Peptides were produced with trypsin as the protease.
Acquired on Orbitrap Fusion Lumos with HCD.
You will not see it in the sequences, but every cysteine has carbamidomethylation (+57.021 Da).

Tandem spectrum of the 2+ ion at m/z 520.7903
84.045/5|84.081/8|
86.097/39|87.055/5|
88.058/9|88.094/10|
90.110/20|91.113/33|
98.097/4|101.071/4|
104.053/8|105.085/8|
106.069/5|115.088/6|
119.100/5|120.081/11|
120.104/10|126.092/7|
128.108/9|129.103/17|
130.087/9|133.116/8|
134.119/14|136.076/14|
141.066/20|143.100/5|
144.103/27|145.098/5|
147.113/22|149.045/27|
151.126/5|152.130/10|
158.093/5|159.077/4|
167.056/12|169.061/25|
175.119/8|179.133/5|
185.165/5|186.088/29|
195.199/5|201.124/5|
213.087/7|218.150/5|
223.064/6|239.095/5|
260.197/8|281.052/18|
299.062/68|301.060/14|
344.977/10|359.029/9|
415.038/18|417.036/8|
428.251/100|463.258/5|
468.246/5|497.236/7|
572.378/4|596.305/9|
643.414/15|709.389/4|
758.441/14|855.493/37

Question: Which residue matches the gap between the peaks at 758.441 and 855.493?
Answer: That is a gap of 97.052, so it matches proline (P) (residue mass 97.053).

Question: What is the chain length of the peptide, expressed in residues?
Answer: It has 10 residues.

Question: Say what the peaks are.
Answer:
| m/z | ion |
|---|---|
| 147.113 | y1 |
| 260.197 | y2 |
| 572.378 | y5 |
| 643.414 | y6 |
| 758.441 | y7 |
| 855.493 | y8 |
| 428.251 | y8++ |
| 186.088 | b2 |
| 129.103 | y1-H2O |
| 130.087 | y1-NH3 |
| 169.061 | b2-NH3 |
| 158.093 | a2 |
| 497.236 | int PDANV |
| 596.305 | int PDANVV |
| 84.081 | imm(K-NH3) |
| 86.097 | imm(L/I) |
| 87.055 | imm(N) |

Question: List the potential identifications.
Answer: ANPDANVVIK
Estimated confidence: 99%
Could also be: none

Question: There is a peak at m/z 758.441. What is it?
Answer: The annotation at m/z 758.441 is y7, which stands for the last 7 residues (DANVVIK), charge 1+.

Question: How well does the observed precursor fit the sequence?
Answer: m/z (calc) = 520.7904; error = -0.2 ppm.

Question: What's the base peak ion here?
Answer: m/z 428.251 is labelled y8++, which refers to the last 8 residues (PDANVVIK), charge 2+.

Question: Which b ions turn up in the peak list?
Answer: b2.